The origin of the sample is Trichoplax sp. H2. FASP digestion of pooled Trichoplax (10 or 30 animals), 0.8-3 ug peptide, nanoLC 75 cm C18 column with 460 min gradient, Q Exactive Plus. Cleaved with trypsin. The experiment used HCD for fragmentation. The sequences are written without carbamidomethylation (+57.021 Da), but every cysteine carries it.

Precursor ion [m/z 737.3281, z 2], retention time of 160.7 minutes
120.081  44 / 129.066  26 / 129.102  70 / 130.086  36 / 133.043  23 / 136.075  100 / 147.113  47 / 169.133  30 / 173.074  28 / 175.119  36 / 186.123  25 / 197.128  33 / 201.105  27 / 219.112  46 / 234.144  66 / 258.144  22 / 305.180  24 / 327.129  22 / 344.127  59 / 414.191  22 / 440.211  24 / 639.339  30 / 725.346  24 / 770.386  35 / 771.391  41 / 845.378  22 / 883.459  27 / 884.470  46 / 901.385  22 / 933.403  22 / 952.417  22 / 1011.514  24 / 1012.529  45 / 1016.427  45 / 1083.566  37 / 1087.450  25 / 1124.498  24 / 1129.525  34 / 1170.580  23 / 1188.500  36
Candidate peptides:
1) N[Deamidated]GITADSVEEM[Oxidation]YK	moderate, 75%
2) NGITADSVEEM[Oxidation]YK with an M+1 precursor	very weak, 5%
Assignments (best match):
y1-H2O	129.102
y1-NH3	130.086
Imm-Y	136.075
y1	147.113
a3	258.144
b5-H2O	440.211
y7	901.385
y8-CH4SO	952.417
y8	1016.427
y9	1087.450
y10-CH4SO	1124.498
y10	1188.500